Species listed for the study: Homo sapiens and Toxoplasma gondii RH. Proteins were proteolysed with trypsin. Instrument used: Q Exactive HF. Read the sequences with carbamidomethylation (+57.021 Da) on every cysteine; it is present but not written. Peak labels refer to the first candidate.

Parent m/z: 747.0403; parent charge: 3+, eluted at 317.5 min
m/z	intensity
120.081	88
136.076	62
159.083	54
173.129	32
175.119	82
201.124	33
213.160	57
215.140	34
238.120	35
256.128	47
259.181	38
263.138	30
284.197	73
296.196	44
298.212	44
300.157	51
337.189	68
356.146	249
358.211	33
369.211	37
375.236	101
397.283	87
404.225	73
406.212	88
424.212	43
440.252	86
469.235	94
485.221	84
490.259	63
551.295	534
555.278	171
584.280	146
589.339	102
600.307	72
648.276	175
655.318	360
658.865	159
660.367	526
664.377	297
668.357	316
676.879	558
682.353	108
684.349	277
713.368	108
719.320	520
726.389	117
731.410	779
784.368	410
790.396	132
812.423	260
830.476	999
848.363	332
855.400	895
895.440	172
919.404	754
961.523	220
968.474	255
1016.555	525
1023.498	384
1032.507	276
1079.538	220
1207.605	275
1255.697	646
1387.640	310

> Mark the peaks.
{"175.119": "y1", "485.221": "y3", "648.276": "y4", "719.320": "y5", "848.363": "y6", "919.404": "y7", "1387.640": "y11", "369.211": "b4", "440.252": "b5", "1207.605": "b12", "584.280": "y4-64", "655.318": "y5-64", "784.368": "y6-64", "855.400": "y7-64", "136.076": "imm(Y)"}

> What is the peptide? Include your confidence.
LAPSAIADLPEEIAEAYYM[Oxidation]R
Confidence in the match: 99%
Runners-up: -